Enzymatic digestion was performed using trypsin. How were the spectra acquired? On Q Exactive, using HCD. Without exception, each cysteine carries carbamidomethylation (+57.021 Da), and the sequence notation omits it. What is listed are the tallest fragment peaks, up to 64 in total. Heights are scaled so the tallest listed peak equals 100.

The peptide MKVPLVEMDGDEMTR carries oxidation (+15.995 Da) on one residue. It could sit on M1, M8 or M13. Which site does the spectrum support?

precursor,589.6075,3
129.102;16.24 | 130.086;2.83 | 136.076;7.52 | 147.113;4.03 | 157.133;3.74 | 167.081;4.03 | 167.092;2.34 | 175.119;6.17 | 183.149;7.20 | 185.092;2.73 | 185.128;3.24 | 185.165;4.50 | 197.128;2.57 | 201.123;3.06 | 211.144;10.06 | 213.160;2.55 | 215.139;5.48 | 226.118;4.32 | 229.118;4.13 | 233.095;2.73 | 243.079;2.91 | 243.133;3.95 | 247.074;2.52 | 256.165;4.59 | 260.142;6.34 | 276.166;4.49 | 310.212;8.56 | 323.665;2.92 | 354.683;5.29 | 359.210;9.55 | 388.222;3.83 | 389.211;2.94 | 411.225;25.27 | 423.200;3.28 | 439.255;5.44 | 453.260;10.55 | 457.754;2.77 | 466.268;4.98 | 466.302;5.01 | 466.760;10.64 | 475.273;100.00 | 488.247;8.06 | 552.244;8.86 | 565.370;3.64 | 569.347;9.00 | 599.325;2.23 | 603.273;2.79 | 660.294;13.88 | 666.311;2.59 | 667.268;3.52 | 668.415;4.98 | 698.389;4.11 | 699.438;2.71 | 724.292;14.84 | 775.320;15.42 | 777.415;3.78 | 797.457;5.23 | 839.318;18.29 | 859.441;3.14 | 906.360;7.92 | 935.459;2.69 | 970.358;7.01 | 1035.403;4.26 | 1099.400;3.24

Localization to M13 is in line with y(4) at 552.244, y(6) at 724.292 and y(7) at 839.318; localization to M8 is not. Ion(s) b(3) at 359.210, y(6) at 724.292 and y(7) at 839.318: match for M13, no match for M1. The modified site is M13, giving MKVPLVEMDGDEM(+15.99)TR.

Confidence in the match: 0.99
Explained peaks: 839.318 is y(7); 775.320 is y(7)-CH4SO; 724.292 is y(6); 660.294 is y(6)-CH4SO; 359.210 is b(3); 569.347 is b(5); 552.244 is y(4); 310.212 is internal VPL; 488.247 is y(4)-CH4SO; 906.360 is y(8)-CH4SO; 970.358 is y(8); 260.142 is b(2); 175.119 is y(1); 439.255 is internal PLVE; 797.457 is b(7); 668.415 is b(6); 276.166 is y(2); 1035.403 is y(9)-CH4SO; 667.268 is y(5); 423.200 is y(3); 1099.400 is y(9); 603.273 is y(5)-CH4SO